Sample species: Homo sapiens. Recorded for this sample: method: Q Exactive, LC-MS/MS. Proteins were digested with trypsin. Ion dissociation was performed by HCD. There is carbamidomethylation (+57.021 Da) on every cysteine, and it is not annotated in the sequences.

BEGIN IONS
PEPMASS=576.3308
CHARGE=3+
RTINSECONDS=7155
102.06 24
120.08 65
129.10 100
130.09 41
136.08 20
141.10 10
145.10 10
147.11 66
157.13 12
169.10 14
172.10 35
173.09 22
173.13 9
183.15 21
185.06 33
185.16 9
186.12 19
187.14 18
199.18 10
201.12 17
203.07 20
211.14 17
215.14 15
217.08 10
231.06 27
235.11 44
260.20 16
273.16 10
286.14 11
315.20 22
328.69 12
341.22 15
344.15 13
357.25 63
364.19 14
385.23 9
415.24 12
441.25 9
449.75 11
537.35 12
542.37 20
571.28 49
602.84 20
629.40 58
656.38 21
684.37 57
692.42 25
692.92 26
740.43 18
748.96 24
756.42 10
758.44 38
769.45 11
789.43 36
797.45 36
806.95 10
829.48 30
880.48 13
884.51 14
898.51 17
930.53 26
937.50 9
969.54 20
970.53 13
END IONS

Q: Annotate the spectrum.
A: [(147.11, "y1 +K"), (260.20, "y2 +L"), (357.25, "y3 +P"), (542.37, "y5 +GK"), (629.40, "y6 +S"), (315.20, "y6(2+)"), (758.44, "y7 +E"), (829.48, "y8 +A"), (415.24, "y8(2+)"), (930.53, "y9 +T"), (692.42, "y13(2+)"), (748.96, "y14(2+) +L"), (231.06, "b2 +DD"), (344.15, "b3 +L"), (571.28, "b5 +AR"), (286.14, "b5(2+)"), (684.37, "b6 +I"), (797.45, "b7 +I"), (898.51, "b8 +T"), (449.75, "b8(2+)"), (969.54, "b9 +A"), (129.10, "y1-18"), (130.09, "y1-17"), (740.43, "y7-18"), (880.48, "b8-18"), (203.07, "a2"), (656.38, "a6"), (769.45, "a7"), (145.10, "int. TA-28"), (173.09, "int. TA"), (183.15, "int. PL-28"), (186.12, "int. GK"), (187.14, "int. IT-28"), (211.14, "int. PL"), (215.14, "int. IT"), (217.08, "int. ES"), (273.16, "int. SGK"), (102.06, "imm E"), (692.92, "y13(2+) M+1")]

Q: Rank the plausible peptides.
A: DDLARIITAESGKPLK (0.99)